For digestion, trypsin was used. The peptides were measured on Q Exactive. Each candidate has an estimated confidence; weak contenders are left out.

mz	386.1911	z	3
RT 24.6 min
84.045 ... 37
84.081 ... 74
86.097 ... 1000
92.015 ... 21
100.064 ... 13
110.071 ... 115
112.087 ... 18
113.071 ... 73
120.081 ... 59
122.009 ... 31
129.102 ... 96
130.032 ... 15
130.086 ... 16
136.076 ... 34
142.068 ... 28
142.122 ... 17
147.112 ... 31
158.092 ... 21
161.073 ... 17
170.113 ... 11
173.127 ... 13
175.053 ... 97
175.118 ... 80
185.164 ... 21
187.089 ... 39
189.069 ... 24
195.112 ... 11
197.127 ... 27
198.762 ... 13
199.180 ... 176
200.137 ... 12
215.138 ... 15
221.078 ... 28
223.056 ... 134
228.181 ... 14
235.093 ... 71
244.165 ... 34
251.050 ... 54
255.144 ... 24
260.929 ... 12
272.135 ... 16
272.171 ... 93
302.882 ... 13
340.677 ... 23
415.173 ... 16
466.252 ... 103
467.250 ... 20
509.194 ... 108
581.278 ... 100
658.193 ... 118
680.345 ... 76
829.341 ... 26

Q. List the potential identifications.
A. LITC[Methylthio]VDGHPR
Confidence: confident, 98%

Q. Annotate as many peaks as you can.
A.
86.097	L/I immonium
110.071	H immonium
112.087	R-NH3 immonium
158.092	y1-NH3
175.118	y1
197.127	internal-IT-H2O
199.180	a2
215.138	internal-IT
223.056	internal-TC[Methylthio]-CO
251.050	internal-TC[Methylthio]
255.144	y2-NH3
272.171	y2
340.677	y6 2+
415.173	y7 2+
466.252	y4
581.278	y5
680.345	y6
829.341	y7

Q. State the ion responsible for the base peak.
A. The peak at m/z 86.097 is the ion L/I immonium, which here means the immonium ion of leucine or isoleucine.

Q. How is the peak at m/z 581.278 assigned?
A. m/z 581.278 is identified as y5, representing the last 5 residues (DGHPR), charge 1+.

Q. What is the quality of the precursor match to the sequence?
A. The calculated m/z is 386.1916, so the error is -1.2 ppm.

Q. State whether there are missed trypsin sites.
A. None present.